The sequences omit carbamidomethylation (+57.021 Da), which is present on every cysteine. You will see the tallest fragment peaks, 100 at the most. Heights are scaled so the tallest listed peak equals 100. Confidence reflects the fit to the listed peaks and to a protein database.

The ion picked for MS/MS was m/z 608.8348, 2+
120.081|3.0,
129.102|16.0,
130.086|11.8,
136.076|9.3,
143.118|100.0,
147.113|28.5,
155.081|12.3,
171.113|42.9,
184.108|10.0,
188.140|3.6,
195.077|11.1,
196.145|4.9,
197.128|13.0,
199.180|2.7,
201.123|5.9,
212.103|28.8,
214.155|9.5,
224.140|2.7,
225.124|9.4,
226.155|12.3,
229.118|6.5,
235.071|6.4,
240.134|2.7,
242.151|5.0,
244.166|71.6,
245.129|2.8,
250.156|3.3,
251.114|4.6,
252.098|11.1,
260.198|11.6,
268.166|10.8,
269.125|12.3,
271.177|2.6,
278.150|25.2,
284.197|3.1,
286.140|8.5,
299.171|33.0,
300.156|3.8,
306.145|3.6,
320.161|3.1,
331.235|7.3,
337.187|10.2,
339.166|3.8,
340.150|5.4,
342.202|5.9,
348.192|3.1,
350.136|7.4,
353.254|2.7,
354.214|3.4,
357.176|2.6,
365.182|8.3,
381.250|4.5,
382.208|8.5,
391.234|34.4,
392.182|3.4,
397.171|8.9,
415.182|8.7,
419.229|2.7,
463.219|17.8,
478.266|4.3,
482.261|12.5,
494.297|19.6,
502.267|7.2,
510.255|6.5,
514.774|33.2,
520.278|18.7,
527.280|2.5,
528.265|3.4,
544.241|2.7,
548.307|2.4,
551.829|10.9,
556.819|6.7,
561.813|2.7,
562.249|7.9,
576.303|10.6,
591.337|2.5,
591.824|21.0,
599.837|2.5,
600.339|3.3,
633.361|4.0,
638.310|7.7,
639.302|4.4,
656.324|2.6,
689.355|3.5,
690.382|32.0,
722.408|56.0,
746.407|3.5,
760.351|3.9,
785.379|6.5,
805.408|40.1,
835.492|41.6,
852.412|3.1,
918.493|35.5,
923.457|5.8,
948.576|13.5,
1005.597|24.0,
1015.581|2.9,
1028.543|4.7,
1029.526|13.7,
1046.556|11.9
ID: GIQLDGIEFPK (0.99)
PTMs: none
Chemical formula: C56H89N13O17
Matched intensity: 51%
Bond coverage: 9 of 10
Protein match: Elongation factor G (GQ588_08695, A0A857DHC2)
Precursor neutral mass: 1215.655 Da
Fragment assignments: imm. F (120.081); y1-H2O (129.102); y1-NH3 (130.086); a2 (143.118); y1 (147.113); b2 (171.113); int LD-CO (201.123); int IQ-CO (214.155); y2-H2O (226.155); int LD (229.118); int IQ (242.151); y2 (244.166); int FP (245.129); a3 (271.177); int LDG (286.140); b3 (299.171); int GIE (300.156); int QLD (357.176); y3 (391.234); int DGIE (415.182); y4-H2O (502.267); b5-NH3 (510.255); y9-H2O++ (514.774); y4 (520.278); b5 (527.280); y5 (633.361); y6 (690.382); y7 (805.408); y8 (918.493); y9-H2O (1028.543); y9-NH3 (1029.526); y9 (1046.556)

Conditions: The sample analysed here came from Dehalobacter restrictus. The digestion used trypsin. Fragment spectra were generated by HCD and measured on Orbitrap Exploris 480.